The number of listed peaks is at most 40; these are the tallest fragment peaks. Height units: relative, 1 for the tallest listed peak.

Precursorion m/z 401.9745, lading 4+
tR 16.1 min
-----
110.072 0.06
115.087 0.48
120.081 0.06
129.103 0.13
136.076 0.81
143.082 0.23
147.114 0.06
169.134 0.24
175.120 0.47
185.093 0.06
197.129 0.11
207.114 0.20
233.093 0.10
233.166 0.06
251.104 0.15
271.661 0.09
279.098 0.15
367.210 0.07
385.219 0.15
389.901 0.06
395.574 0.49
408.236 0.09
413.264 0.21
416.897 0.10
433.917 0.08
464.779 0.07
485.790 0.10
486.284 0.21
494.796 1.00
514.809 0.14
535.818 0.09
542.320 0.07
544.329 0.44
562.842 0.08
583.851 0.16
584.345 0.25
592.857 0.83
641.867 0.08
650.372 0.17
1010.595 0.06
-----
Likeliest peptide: AAYDPVYGARPLRR
Est. probability: 0.99
Elemental formula: C72H113N23O19
Calculated mass: 1603.8583 Da
Precursor mass error: +6.6 ppm
Matched intensity: 76%
Backbone bonds with an ion: 7 of 13
Protein: Chaperone protein ClpB (clpB, Q72AW6)
Location: 813-826
Organism: Nitratidesulfovibrio vulgaris
Observed mass: 1603.869 Da
Explained peaks:
a2	115.087
imm Y	136.076
b2	143.082
int. PV-CO	169.134
y1	175.120
int. PV	197.129
int. YD-CO	251.104
int. YD	279.098
y10+++	395.574
y7++	413.264
y11+++	433.917
y8-NH3++	486.284
y8++	494.796
y9-NH3++	535.818
y9++	544.329
y10-NH3++	584.345
y10++	592.857
y11++	650.372

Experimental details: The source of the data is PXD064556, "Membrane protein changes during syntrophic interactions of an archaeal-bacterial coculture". Organisms in this study: Nitratidesulfovibrio vulgaris str. Hildenborough and Methanococcus maripaludis S2. Recorded for this sample: material: whole cells; medium: CCMA medium, anaerobic, 37 °C; time: stationary phase. Enzyme: trypsin. Precursors were fragmented using HCD; instrument: Orbitrap Exploris 480.